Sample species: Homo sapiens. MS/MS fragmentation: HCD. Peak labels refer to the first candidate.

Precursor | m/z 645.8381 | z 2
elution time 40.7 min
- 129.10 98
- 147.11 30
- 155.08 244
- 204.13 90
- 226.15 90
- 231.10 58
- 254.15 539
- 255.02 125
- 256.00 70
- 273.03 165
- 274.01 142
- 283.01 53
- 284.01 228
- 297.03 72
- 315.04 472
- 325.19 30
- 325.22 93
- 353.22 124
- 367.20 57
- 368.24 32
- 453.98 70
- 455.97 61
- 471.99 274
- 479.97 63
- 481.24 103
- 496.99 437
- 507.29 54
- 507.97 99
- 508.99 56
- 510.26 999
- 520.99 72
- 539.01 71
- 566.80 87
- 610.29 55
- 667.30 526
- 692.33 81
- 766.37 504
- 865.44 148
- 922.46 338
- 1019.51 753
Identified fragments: 129.10 y1-H2O, 147.11 y1, 155.08 int(PG), 204.13 y2, 254.15 b3-H2O, 353.22 int(PGVV), 367.20 y3, 481.24 y4, 507.29 b6-H2O, 510.26 y10^2, 566.80 y11^2, 610.29 y5, 667.30 y6, 766.37 y7, 865.44 y8, 922.46 y9, 1019.51 y10
Peptide: ASLPGVVGENYGK
Assignment confidence: almost certain, 99%
PTMs: none | Formula: C57H91N15O19 | Calculated mass: 1289.6616 Da | Intensity explained: 62% | Protein: Chondroitin sulfate N-acetylgalactosaminyltransferase 2 (CSGALNACT2, Q8N6G5) | Neutral mass: 1289.662 Da | Stretches of unproven order: A1-S2